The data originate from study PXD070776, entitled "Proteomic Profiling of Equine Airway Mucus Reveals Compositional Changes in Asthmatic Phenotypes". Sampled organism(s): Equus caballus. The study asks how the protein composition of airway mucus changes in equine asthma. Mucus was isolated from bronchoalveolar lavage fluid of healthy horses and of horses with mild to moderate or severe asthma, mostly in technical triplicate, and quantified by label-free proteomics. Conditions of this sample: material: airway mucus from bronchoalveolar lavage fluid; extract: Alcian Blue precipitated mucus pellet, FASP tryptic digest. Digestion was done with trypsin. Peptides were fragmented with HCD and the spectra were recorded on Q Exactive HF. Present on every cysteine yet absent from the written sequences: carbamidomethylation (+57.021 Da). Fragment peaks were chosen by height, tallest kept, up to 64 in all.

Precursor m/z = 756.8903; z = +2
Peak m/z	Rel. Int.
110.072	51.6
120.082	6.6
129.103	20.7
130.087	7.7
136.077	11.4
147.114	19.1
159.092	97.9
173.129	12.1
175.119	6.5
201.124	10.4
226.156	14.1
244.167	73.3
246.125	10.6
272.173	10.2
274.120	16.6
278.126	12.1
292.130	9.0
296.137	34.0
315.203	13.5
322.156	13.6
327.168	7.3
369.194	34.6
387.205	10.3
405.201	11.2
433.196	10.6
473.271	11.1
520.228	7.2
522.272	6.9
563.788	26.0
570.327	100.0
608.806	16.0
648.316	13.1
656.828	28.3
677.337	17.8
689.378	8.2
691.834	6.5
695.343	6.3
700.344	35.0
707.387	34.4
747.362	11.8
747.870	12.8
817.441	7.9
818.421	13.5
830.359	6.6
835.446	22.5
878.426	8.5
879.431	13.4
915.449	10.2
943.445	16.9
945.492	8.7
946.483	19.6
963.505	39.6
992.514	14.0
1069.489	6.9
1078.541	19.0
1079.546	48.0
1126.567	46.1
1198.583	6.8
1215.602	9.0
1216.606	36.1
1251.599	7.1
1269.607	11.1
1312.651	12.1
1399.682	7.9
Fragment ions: 147.114 [y1+]; 244.167 [y2+]; 315.203 [y3+]; 473.271 [y5+]; 570.327 [y6+]; 707.387 [y7+]; 835.446 [y8+]; 963.505 [y9+]; 1126.567 [y10+]; 563.788 [y10++]; 1312.651 [y11+]; 656.828 [y11++]; 1399.682 [y12+]; 700.344 [y12++]; 201.124 [b2+]; 387.205 [b3+]; 943.445 [b7+]; 1269.607 [b11+]; 129.103 [y1-H2O+]; 130.087 [y1-NH3+]; 226.156 [y2-H2O+]; 689.378 [y7-H2O+]; 817.441 [y8-H2O+]; 818.421 [y8-NH3+]; 945.492 [y9-H2O+]; 946.483 [y9-NH3+]; 648.316 [y11-NH3++]; 691.834 [y12-NH3++]; 369.194 [b3-H2O+]; 1251.599 [b11-H2O+]; 173.129 [a2+]; 915.449 [a7+]; 246.125 [SW-CO internal]; 274.120 [SW internal]; 292.130 [YQ internal]; 327.168 [PGTA internal]; 110.072 [imm(H)]; 136.077 [imm(Y)]; 159.092 [imm(W)]
Proposed sequence: ISWYQQHPGTAPK
ID confidence: near certain, 99%
Other possibilities: nothing close
Modifications: none | Elemental formula: C70H101N19O19 | Mass error: +9.2 ppm | Explained intensity: 72% | Bonds covered: 11 of 12 | Neutral mass: 1511.766 Da